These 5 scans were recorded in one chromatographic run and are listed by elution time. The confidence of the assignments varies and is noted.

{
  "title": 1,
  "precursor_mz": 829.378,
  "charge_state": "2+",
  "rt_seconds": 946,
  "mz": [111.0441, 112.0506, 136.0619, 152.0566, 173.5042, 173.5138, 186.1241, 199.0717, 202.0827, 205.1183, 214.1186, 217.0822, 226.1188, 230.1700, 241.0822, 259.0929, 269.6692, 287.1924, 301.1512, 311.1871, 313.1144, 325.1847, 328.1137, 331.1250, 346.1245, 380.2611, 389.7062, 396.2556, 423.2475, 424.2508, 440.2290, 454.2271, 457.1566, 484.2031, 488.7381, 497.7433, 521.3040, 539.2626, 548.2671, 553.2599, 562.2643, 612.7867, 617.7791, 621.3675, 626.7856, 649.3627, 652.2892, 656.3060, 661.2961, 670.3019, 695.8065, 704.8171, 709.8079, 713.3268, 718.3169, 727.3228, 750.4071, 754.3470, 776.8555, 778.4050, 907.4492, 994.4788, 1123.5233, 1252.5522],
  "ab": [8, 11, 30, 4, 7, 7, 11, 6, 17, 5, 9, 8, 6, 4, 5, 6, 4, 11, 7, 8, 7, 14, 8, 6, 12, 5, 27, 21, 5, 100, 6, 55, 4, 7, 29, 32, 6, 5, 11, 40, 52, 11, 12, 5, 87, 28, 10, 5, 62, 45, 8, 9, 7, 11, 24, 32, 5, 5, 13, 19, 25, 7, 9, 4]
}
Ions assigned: 205.1183 y2 | 287.1924 b1 | 424.2508 b2 | 521.3040 b3 | 649.3627 b4 | 778.4050 b5 | 907.4492 b6 | 454.2271 b6++ | 994.4788 b7 | 497.7433 b7++ | 1123.5233 b8 | 562.2643 b8++ | 626.7856 b9++ | 670.3019 b10++ | 727.3228 b11++ | 776.8555 b12++ | 301.1512 y3-H2O | 488.7381 b7-H2O++ | 553.2599 b8-H2O++ | 617.7791 b9-H2O++ | 661.2961 b10-H2O++ | 718.3169 b11-H2O++ | 396.2556 a2 | 621.3675 a4 | 750.4071 a5 | 186.1241 internal NV-CO | 199.0717 internal ES-H2O | 202.0827 internal SN | 214.1186 internal NV | 217.0822 internal ES | 226.1188 internal PQ | 241.0822 internal EE-H2O | 259.0929 internal EE | 313.1144 internal ESN-H2O | 328.1137 internal EES-H2O | 331.1250 internal ESN | 346.1245 internal EES | 484.2031 internal PQEE | 230.1700 tag ion
Possible sequences:
- (tmt)-GHPQEESEESNVS | 99%
Molecular formula: C64[13C]4H105N18[15N]O29
Backbone bonds with an ion: 12 of 12
Protein's organism: Homo sapiens
Observed mass: 1656.741 Da
Order not shown by the fragments: none

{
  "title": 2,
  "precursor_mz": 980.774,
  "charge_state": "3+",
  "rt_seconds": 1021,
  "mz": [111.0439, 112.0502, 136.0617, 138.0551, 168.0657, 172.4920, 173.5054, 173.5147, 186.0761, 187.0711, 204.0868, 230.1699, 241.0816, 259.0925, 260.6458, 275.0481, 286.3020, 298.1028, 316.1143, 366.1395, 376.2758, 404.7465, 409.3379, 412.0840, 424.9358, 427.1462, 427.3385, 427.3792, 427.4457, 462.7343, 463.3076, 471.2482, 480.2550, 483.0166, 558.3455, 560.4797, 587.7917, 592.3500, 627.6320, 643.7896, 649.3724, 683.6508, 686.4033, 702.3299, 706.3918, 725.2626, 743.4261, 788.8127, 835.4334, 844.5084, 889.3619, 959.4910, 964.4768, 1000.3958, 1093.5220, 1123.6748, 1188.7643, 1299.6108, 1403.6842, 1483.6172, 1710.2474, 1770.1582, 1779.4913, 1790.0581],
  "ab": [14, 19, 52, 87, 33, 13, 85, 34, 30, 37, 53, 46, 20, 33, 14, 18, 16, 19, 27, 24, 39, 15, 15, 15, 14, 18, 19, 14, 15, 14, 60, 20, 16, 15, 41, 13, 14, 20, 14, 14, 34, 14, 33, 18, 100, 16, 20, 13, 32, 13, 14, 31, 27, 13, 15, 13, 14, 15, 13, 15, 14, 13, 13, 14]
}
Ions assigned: 376.2758 y1 | 463.3076 y2 | 592.3500 y3 | 649.3724 y4 | 706.3918 y5 | 835.4334 y6 | 964.4768 y7 | 1093.5220 y8 | 558.3455 b3 | 686.4033 b4 | 743.4261 b5 | 959.4910 b7 | 480.2550 b7++ | 702.3299 b11++ | 471.2482 b7-H2O++ | 298.1028 internal EEG-H2O | 316.1143 internal EEG | 230.1699 tag ion
Possible sequences:
- K(tmt)AEQGSEEEGEGEEEEEEGGESK(tmt) | 95%
Molecular formula: C112[13C]8H188N28[15N]2O55
Backbone bonds with an ion: 13 of 22
Protein's organism: Homo sapiens
Observed mass: 2939.300 Da
Order not shown by the fragments: K1-E3, S6-E7, E8-E11, G12-E15

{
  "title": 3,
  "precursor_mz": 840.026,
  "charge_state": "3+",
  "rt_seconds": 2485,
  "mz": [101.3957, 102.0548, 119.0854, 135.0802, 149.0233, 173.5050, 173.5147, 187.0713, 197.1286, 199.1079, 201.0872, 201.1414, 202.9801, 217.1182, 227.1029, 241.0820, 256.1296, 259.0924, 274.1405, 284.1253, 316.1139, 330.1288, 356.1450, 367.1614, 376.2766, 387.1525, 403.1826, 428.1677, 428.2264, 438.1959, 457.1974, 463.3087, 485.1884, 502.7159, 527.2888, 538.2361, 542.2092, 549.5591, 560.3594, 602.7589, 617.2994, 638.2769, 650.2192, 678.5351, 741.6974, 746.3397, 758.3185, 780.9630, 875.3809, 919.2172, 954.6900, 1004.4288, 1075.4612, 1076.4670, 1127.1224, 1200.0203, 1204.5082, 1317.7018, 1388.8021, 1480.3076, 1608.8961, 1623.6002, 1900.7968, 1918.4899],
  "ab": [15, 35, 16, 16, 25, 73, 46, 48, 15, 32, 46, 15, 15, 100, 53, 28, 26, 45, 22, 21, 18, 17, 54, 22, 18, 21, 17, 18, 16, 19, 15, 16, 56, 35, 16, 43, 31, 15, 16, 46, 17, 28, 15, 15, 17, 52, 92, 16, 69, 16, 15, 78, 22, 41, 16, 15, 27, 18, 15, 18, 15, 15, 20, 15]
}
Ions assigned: 617.2994 b3 | 746.3397 b4 | 875.3809 b5 | 1004.4288 b6 | 102.0548 imm. E
Possible sequences:
- (tmt)-EEEEEEEEASTEYGHQAHR | 50%
Observed mass: 2517.056 Da

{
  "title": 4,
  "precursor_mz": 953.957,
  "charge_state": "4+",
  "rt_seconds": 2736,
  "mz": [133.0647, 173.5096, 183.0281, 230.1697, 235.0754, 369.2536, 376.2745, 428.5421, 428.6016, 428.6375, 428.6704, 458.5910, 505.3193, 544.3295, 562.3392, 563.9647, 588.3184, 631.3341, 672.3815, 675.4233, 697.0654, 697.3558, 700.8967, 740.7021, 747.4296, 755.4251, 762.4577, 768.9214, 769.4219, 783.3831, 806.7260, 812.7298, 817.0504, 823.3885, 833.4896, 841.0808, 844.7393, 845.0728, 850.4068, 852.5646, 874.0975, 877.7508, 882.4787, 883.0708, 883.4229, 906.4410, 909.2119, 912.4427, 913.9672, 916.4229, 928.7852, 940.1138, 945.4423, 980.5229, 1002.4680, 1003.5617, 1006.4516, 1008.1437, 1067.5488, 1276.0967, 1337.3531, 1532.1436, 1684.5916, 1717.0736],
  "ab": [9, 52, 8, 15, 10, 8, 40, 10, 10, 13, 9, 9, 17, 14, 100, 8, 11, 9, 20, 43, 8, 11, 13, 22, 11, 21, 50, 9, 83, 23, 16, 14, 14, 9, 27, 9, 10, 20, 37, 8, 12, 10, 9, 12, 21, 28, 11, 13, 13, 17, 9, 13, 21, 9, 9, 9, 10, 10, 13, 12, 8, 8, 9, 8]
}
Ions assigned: 376.2745 y1 | 505.3193 y2 | 562.3392 y3 | 675.4233 y4 | 762.4577 y5 | 833.4896 y6 | 980.5229 y7 | 1067.5488 y8 | 544.3295 b4 | 672.3815 b9++ | 700.8967 b10++ | 769.4219 b11++ | 588.3184 b13+++ | 631.3341 b14+++ | 883.0708 b20+++ | 1003.5617 y8-CH4SO | 912.4427 y15-H3PO4++ | 235.0754 internal SM(ox) | 230.1697 tag ion
Possible sequences:
- (tmt)-GGSLPSEEK(tmt)GHPQEES(ph)EESNVSM(ox)ASLGEK(tmt) | 50%
- (tmt)-GGSLPSEEK(tmt)GHPQEESEES(ph)NVSM(ox)ASLGEK(tmt) | 45%
- (tmt)-GGSLPSEEK(tmt)GHPQEESEESNVS(ph)M(ox)ASLGEK(tmt) | 5%
These differ only in where the modification sits.
Protein's organism: Homo sapiens
Observed mass: 3811.799 Da

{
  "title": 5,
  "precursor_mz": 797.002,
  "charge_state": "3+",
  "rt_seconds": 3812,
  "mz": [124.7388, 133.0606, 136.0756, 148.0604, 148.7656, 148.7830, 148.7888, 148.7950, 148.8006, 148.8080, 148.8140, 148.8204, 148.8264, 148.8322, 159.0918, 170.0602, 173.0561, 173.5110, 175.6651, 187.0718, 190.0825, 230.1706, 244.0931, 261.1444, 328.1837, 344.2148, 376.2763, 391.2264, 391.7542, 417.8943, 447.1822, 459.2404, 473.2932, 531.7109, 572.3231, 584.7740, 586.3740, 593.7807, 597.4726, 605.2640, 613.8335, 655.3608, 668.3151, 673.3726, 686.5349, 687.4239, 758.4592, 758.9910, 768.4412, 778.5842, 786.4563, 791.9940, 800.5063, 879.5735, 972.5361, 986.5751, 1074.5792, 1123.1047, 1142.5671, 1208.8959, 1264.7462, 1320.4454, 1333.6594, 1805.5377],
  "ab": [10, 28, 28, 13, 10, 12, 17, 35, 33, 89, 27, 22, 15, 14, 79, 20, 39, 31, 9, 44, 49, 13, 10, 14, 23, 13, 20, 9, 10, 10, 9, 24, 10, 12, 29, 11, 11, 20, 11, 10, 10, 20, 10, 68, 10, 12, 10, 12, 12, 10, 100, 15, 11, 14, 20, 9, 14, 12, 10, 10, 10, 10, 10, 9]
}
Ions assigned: 133.0606 y1 | 190.0825 y2 | 459.2404 b2 | 572.3231 b3 | 673.3726 b4 | 786.4563 b5 | 972.5361 b6 | 173.0561 y2-NH3 | 655.3608 b4-H2O | 768.4412 b5-H2O | 758.4592 a5 | 244.0931 internal GGE | 159.0918 imm. W | 230.1706 tag ion
Possible sequences:
- (tmt)-DNLTLWTS(ph)DQQDDDGGEGN | 55%
- (tmt)-DNLTLWT(ph)SDQQDDDGGEGN | 25%
These differ only in where the modification sits.
Protein's organism: Homo sapiens
Observed mass: 2387.984 Da

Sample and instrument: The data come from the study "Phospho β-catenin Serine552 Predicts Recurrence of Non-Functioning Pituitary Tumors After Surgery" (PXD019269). Organism: Homo sapiens. Phosphoproteomic comparison of non-functioning pituitary neuroendocrine tumours grouped as non-invasive/non-recurrent, invasive and recurrent, aiming to find phosphorylation markers of recurrence after surgery. Tumour lysates were pooled per subgroup, TMT 4-plex labelled, combined, fractionated into 12 fractions and each fraction run in duplicate. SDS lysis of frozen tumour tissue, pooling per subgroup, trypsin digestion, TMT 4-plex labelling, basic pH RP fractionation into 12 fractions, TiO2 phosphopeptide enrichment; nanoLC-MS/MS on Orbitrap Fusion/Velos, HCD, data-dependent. The sample: material: pituitary tumour tissue; clinical group: non-functioning pituitary tumour; extract: TiO2 phosphopeptide enrichment; tmt channels: non-invasive/non-recurrent (126), invasive (127, 129), recurrent (130); fraction: bRPLC fraction 12. Enzyme used for proteolysis: trypsin. The fragments were produced by HCD.